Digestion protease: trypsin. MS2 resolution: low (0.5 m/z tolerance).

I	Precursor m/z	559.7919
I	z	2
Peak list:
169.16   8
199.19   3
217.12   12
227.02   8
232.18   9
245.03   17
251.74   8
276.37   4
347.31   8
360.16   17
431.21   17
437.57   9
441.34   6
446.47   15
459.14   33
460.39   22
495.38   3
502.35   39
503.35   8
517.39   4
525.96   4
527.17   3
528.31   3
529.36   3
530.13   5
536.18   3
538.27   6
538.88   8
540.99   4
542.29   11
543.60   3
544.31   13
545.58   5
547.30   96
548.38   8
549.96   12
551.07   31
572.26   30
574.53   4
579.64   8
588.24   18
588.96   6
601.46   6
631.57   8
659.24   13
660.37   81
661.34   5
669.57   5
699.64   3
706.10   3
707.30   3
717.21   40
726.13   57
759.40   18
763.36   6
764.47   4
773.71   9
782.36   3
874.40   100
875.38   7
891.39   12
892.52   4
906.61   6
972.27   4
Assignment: LMDVISPTDK [99%]
Modifications: none
Elemental formula: C48H83N11O17S
Theoretical neutral mass: 1117.5689 Da
Backbone bonds with an ion: 6 of 9
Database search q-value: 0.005
Measured neutral mass: 1117.569 Da
Assigned peaks: a2 = 217.12, b2-H2O = 227.02, b2 = 245.03, b3 = 360.16, a4 = 431.21, y8++ = 437.57, b4-H2O = 441.34, b4 = 459.14, y4 = 460.39, y5-NH3 = 530.13, a5 = 544.31, y5 = 547.30, y5 isotope = 548.38, prec-H2O++ = 551.07, b5 = 572.26, b6 = 659.24, y6 = 660.37, y6 isotope = 661.34, y7 = 759.40, y8 = 874.40, y8 isotope = 875.38, b9 = 972.27